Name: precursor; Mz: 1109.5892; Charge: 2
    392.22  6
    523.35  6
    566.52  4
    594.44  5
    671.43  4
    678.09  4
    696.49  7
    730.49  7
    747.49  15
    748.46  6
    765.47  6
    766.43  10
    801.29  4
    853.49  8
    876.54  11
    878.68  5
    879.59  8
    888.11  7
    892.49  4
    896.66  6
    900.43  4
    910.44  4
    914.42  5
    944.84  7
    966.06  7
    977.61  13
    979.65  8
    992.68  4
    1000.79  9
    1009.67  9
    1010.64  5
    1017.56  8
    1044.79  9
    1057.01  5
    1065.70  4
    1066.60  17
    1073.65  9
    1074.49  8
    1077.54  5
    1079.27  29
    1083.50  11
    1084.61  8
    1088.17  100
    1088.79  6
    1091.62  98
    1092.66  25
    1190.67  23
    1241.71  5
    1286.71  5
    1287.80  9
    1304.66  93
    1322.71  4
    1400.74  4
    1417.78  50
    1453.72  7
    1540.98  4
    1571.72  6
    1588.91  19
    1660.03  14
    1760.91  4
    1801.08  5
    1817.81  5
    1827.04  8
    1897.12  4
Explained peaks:
- y4, 392.22
- y7 +NQI, 747.49
- y8 +E, 876.54
- y9 +T, 977.61
- y10 +N, 1091.62
- y11 +V, 1190.67
- y12 +N, 1304.66
- y13 +I, 1417.78
- y14 +K(carb), 1588.91
- y15 +A, 1660.03
- y16 +T, 1760.91
- y18++ +LG, 966.06
- y19++ +S, 1009.67
- b12, 1241.71
- b17, 1827.04
- y7-NH3, 730.49
- y10-H2O, 1073.65
- y12-H2O, 1286.71
- y13-NH3, 1400.74
- y17-NH3, 1801.08
- b9-H2O, 896.66
- b14-H2O, 1453.72
- b18-NH3, 1897.12
- y7 M+1, 748.46
- y10 M+1, 1092.66
Leading candidate: SISLGTAK(carb)INVNTENQISSAK (90%)
Modified residues: carbamylation on K8
Formula: C92H160N28O35
Error: +1.7 ppm
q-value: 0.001
Organism: Bacillus subtilis
Observed mass: 2217.164 Da

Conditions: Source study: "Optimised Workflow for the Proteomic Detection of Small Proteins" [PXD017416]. The sample was taken from Bacillus subtilis subsp. subtilis str. 168. Peptides were produced with trypsin as the protease. Fragmentation was carried out by CID. The fragment scans are low resolution (about ±0.5 m/z).